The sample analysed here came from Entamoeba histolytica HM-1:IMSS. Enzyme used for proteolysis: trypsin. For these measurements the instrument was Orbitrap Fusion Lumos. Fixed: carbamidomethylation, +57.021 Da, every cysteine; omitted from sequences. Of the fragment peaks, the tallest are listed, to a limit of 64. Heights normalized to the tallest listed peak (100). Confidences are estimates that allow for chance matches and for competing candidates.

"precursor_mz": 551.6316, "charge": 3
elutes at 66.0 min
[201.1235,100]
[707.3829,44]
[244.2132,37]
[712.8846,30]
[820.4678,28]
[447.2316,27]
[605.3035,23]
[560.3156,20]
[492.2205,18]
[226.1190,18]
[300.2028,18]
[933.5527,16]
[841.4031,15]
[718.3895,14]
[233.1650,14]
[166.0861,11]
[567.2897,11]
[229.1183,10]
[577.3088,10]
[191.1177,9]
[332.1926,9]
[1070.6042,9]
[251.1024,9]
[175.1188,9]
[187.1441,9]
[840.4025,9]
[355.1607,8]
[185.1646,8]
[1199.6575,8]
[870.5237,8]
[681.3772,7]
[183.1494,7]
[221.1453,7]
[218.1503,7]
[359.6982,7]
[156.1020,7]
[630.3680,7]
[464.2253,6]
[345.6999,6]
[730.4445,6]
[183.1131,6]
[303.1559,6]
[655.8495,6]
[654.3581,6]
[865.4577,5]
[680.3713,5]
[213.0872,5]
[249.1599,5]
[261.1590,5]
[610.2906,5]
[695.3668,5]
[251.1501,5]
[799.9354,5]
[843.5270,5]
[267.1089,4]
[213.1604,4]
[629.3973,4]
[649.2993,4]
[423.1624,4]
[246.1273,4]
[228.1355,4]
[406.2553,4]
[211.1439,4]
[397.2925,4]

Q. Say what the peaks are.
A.
y1 +R: 175.1188
y4 +SNA: 447.2316
y5 +I: 560.3156
y6 +F: 707.3829
y7 +I: 820.4678
y8 +L: 933.5527
y9 +H: 1070.6042
y10 +E: 1199.6575
y12^2 +PQ: 712.8846
b2 +DI: 229.1183
y11-17^2: 655.8495
b12-18^2: 695.3668
a2: 201.1235
internal IP-28: 183.1494
internal IP: 211.1439
internal PQ: 226.1190
internal IF-28: 233.1650
internal HL: 251.1501
internal IF: 261.1590
internal EH: 267.1089
internal PQE: 355.1607
internal PQEH: 492.2205
internal PQEHL: 605.3035
internal PQEHLI: 718.3895

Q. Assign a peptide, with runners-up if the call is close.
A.
  DIPQEHLIFISNAR	0.99

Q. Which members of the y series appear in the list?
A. y1, y4, y5, y6, y7, y8, y9, y10 and y12.

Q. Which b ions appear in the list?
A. b2.

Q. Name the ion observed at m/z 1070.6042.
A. m/z 1070.6042 = y9; the last 9 residues (HLIFISNAR), charge 1+.